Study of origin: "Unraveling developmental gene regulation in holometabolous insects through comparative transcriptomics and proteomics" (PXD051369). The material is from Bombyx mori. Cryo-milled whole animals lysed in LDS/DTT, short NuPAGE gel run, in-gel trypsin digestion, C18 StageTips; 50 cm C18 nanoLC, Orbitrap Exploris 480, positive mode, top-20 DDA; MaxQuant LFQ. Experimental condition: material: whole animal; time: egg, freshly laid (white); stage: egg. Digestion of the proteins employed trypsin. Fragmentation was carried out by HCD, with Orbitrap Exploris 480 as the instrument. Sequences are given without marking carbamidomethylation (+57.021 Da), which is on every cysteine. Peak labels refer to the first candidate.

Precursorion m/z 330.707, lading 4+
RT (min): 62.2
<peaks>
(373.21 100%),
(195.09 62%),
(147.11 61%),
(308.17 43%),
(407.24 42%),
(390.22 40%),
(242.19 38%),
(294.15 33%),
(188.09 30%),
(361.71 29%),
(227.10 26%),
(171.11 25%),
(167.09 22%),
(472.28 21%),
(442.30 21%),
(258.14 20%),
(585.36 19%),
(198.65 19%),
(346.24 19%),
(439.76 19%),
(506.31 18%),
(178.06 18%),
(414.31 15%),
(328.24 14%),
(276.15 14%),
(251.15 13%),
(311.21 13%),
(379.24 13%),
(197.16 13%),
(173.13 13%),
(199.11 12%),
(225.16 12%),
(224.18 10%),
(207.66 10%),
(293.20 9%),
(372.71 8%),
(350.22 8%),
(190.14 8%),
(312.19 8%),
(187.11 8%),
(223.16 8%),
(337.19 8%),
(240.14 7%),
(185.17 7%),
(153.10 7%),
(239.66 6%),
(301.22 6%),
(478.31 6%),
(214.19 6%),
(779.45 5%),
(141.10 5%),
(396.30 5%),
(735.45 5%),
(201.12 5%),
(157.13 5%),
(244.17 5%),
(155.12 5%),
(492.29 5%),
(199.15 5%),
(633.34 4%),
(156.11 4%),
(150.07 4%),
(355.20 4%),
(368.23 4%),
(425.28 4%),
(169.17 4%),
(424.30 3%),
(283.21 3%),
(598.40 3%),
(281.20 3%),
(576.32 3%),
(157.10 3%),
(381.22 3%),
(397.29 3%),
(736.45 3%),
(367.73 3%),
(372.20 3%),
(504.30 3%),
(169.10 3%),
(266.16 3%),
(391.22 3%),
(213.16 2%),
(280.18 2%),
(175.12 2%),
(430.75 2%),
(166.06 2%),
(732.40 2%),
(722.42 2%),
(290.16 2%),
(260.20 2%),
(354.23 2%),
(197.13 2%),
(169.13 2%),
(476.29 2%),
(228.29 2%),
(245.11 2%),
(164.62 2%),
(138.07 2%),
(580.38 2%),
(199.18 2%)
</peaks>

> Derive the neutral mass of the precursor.
1318.799 Da = 4 × (m/z − 1.00728).

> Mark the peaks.
147.11 y1 +K, 276.15 y2 +E, 373.21 y3 +P, 187.11 y3++, 472.28 y4 +V, 585.36 y5 +L, 722.42 y6 +H, 361.71 y6++, 779.45 y7 +G, 390.22 y7++, 439.76 y8++ +V, 242.19 b2 +KL, 442.30 b4 +SI, 735.45 b7 +VGH, 368.23 b7++, 258.14 y2-H2O, 355.20 y3-H2O, 381.22 y7-H2O++, 430.75 y8-H2O++, 224.18 b2-H2O, 225.16 b2-NH3, 311.21 b3-H2O, 312.19 b3-NH3, 156.11 b3-H2O++, 424.30 b4-H2O, 425.28 b4-NH3, 580.38 b6-H2O, 214.19 a2, 301.22 a3, 414.31 a4, 157.10 internal VG, 167.09 internal GH-CO, 169.13 internal VP-CO, 173.13 internal LS-CO, 185.17 internal IV-CO, 195.09 internal GH, 197.13 internal VP, 199.11 internal PE-CO, 201.12 internal LS, 213.16 internal IV, 223.16 internal HL-CO, 227.10 internal PE, 251.15 internal HL, 294.15 internal VGH, 308.17 internal GHL, 350.22 internal HLV, 407.24 internal IVGH

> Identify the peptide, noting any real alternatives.
KLSIVGHLVPEK, probability 99%

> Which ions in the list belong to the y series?
y1, y2, y3, y4, y5, y6, y7 and y8.

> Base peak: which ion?
What appears at m/z 373.21 is y3, namely the last 3 residues (PEK), charge 1+.